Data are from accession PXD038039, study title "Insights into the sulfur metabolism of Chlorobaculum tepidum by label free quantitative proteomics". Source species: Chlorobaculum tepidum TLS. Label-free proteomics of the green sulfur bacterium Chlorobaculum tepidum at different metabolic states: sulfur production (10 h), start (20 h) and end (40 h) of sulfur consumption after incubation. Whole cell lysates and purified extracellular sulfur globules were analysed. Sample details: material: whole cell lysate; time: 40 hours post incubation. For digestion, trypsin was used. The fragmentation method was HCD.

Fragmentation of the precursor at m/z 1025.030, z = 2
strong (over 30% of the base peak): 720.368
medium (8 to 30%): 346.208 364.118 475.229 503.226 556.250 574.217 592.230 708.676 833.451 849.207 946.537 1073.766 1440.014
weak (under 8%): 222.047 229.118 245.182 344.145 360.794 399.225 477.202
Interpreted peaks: b_2 229.118 | b_3 344.145 | y_4 346.208 | int(DTM[+15.9949]) 364.118 | int(ILDG) 399.225 | int(IDTM[+15.9949]) 477.202 | int(PGGYGA) 503.226 | b_5-H2O 574.217 | b_5 592.230 | y_8 720.368 | y_9 833.451 | y_10 946.537
Putative peptide: DIDTM[+15.9949]ILDGLIIPGGYGAAK
Confidence in the match: highly likely, 90%
Modified residues: oxidation on M5 | Chemical formula: C91H149N21O30S | Monoisotopic mass: 2048.0500 Da | Explained intensity: 77% | Measured neutral mass: 2048.045 Da